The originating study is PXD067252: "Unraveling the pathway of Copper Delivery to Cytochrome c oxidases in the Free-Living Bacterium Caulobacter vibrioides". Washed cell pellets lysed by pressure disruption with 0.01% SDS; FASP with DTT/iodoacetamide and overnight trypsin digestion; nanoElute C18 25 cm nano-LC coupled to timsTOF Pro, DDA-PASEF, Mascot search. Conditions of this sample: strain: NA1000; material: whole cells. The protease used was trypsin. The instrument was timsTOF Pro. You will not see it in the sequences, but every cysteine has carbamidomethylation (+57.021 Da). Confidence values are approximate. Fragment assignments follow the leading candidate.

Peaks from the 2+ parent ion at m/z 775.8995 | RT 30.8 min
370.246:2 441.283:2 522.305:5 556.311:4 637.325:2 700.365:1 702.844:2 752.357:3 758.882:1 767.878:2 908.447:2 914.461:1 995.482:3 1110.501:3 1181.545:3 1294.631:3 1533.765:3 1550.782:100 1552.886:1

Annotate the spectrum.
522.305: y4; 752.357: y6 +DD; 908.447: y8 +GV; 995.482: y9 +S; 1110.501: y10 +D; 1181.545: y11 +A; 1294.631: y12 +I; 370.246: b3 +KQI; 441.283: b4 +A; 556.311: b5 +D; 700.365: b7 +SG; 914.461: b9 +VD; 702.844: y13-H2O^2; 1550.782: precursor

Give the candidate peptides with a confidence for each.
KQIADSGVDDSIFR [99%]

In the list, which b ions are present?
b3, b4, b5, b7 and b9.